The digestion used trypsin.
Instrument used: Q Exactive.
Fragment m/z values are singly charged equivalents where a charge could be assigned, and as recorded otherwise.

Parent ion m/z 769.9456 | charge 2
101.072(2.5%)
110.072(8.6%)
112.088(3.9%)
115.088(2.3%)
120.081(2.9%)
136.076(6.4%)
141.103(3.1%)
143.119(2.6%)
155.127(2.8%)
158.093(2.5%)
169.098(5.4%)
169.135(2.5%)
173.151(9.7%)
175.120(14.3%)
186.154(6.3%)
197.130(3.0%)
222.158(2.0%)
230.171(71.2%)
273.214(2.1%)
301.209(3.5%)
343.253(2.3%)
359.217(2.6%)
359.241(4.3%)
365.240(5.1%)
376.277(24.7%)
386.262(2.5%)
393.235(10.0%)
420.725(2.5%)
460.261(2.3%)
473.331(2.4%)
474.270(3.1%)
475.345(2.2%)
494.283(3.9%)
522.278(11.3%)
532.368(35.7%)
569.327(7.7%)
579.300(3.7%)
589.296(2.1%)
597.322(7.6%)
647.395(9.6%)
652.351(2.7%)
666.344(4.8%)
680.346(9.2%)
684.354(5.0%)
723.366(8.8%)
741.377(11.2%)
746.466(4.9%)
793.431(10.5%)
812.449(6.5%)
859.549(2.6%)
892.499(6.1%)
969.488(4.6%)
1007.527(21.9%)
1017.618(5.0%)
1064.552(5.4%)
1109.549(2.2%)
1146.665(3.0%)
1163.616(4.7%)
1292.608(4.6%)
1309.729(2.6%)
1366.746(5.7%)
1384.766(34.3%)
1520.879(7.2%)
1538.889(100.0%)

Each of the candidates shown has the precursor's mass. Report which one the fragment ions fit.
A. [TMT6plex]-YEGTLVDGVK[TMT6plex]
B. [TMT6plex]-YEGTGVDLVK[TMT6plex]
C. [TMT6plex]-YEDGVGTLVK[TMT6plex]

Option: A; peptide: [TMT6plex]-YEGTLVDGVK[TMT6plex]. A count of matched b and y ions gives 17 for A, 11 for B and 8 for C.

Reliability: 0.99
Annotation: 136.076 [immonium Y], 230.171 [intact tag], 365.240 [a1], 376.277 [y1], 393.235 [b1], 475.345 [y2], 494.283 [a2], 522.278 [b2], 532.368 [y3], 579.300 [b3], 647.395 [y4], 652.351 [a4], 680.346 [b4], 746.466 [y5], 793.431 [b5], 859.549 [y6], 892.499 [b6], 1007.527 [b7], 1017.618 [y8], 1064.552 [b8], 1146.665 [y9], 1163.616 [b9], 1538.889 [precursor]